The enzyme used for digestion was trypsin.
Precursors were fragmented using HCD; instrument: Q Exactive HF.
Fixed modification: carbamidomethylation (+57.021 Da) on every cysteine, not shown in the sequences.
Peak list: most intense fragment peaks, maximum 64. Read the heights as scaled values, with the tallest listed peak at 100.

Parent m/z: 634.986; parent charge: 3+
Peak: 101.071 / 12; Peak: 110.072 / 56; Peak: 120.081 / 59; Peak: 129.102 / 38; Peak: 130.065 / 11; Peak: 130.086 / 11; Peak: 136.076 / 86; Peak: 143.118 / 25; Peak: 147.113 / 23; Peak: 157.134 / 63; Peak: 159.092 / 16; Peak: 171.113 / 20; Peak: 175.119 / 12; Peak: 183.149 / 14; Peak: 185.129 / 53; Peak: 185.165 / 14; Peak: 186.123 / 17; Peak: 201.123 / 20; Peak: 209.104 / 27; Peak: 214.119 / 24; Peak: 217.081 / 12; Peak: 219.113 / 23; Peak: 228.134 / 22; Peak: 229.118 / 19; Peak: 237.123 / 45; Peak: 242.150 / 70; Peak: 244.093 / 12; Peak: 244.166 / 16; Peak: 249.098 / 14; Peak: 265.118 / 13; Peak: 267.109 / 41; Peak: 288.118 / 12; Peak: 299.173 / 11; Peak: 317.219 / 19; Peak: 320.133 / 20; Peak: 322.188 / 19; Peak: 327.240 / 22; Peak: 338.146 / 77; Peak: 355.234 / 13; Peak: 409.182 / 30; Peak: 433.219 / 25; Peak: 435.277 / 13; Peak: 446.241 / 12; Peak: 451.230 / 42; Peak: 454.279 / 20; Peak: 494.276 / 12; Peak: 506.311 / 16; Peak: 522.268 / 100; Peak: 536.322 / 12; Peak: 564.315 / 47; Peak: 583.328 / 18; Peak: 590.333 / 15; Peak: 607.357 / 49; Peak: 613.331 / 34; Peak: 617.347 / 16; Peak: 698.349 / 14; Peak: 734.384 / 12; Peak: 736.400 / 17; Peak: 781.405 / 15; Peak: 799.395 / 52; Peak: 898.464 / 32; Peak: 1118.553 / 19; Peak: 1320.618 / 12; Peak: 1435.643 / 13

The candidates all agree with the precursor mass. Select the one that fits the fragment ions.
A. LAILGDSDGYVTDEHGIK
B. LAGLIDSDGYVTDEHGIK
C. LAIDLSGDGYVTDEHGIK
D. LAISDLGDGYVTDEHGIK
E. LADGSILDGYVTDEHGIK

Final answer: B, LAGLIDSDGYVTDEHGIK.

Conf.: near certain, 99%
Assignments:
| m/z | ion |
|---|---|
| 110.072 | Imm-H |
| 129.102 | y1-H2O |
| 130.086 | y1-NH3 |
| 136.076 | Imm-Y |
| 147.113 | y1 |
| 157.134 | a2 |
| 185.129 | b2 |
| 242.150 | b3 |
| 317.219 | y3 |
| 327.240 | a4 |
| 355.234 | b4 |
| 454.279 | y4 |
| 522.268 | y9-H2O^2 |
| 583.328 | y5 |
| 698.349 | y6 |
| 799.395 | y7 |
| 898.464 | y8 |
| 1118.553 | y10 |
| 1320.618 | b13 |
| 1435.643 | y13 |